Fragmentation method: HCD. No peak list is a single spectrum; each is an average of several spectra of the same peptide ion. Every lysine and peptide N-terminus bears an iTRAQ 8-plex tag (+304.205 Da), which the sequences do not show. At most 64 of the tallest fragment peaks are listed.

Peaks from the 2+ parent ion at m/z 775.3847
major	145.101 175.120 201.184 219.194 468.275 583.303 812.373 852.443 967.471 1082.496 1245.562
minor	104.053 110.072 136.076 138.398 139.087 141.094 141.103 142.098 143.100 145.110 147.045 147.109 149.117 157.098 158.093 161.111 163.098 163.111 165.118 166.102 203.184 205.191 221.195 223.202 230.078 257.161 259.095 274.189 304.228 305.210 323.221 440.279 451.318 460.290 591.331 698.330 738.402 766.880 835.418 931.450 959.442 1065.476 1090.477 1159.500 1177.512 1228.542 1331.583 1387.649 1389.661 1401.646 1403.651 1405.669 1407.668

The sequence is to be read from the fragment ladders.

The precursor ion at m/z 775.3847 carries charge 2+, so its neutral mass is 1548.755 Da.

For the y series, read from the C-terminus and start from water plus a proton (19.018):
y1 175.120: +156.102 = R
y2 274.189: +99.069 = V
y4 460.290: +186.101 = a gap (could be S + V, in either order)
y5 591.331: +131.041 = M
y6 738.402: +147.071 = F
y7 852.443: +114.041 = N
y8 967.471: +115.028 = D
y9 1082.496: +115.025 = D
Spacing between the final y ion and MH+: 467.27 = Y with the terminal +304.21

b ladder, starting at 1.007 for a proton, read from the N-terminus:
b1 468.275: +467.268 = Y with the terminal +304.21
b2 583.303: +115.028 = D
b3 698.330: +115.027 = D
b4 812.373: +114.043 = N
b5 959.442: +147.069 = F
b6 1090.477: +131.035 = M
b7 1177.512: +87.035 = S
Remaining mass between the last b ion and MH+ - H2O: 354.24 = a stretch of undetermined residues

The complement of y 274.189 lies 99.07 from b 1177.512: V

Sequence matched: YDDNFMSVVR (theoretical mass 1548.755 Da).

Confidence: 99%
Assigned peaks:
175.120,y1
274.189,y2
460.290,y4
591.331,y5
738.402,y6
852.443,y7
967.471,y8
1082.496,y9
468.275,b1
583.303,b2
698.330,b3
812.373,b4
959.442,b5
1090.477,b6
1177.512,b7
158.093,y1-NH3
257.161,y2-NH3
835.418,y7-NH3
1065.476,y9-NH3
1159.500,b7-H2O
440.279,a1
931.450,a5
766.880,precursor-NH3 2+
230.078,DN internal
104.053,imm M
136.076,imm Y
305.210,tag ion